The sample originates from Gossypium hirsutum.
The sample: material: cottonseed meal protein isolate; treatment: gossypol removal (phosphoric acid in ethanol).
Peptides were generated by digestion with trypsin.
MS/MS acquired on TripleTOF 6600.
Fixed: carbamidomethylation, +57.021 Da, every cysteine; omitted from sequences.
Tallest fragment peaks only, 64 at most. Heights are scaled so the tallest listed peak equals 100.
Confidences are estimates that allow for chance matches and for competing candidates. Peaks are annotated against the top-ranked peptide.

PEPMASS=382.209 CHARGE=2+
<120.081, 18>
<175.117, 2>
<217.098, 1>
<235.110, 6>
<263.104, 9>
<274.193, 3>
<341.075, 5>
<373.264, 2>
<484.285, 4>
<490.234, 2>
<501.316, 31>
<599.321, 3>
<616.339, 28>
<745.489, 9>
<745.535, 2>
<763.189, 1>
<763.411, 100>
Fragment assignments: 763.411 parent, 501.316 y_5, 616.339 y_6, 120.081 F immonium, 263.104 b_2, 235.110 a_2, 484.285 y_5-NH3, 599.321 y_6-NH3, 175.117 y_1, 490.234 b_5
ID: FDGGLVR
Confidence: 98%
Modifications: none
Explained intensity: 89%
Bonds covered: 4 of 6
Observed mass: 762.403 Da
Stretches of unproven order: G3-L5